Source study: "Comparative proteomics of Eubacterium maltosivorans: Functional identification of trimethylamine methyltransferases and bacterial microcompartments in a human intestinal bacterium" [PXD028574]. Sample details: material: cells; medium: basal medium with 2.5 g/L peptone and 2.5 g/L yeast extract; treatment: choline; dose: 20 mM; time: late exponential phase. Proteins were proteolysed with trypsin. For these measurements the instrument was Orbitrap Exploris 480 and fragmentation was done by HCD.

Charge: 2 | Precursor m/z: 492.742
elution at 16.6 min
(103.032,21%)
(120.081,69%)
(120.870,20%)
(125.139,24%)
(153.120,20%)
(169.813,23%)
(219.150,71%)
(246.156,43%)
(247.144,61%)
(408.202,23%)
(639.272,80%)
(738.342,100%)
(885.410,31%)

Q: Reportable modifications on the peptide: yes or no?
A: Modifications to report: none.

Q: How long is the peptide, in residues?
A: The peptide has 8 residues.

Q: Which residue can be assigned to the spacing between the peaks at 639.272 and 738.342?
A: The gap comes to 99.070. The residue that fits is valine (V), residue mass 99.068.

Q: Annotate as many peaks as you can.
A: 120.081: imm(F) | 219.150: a2 | 246.156: y2 | 247.144: b2 | 639.272: y5 | 738.342: y6 | 885.410: y7

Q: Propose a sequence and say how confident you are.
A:
  VFVYDDAR, very high

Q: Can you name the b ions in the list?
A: b2.

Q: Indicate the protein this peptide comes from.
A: Electron transfer flavoprotein subunit alpha (CPZ25_002240, A0A4P9C4F4), residues 131 to 138.

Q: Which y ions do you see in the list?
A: y2, y5, y6 and y7.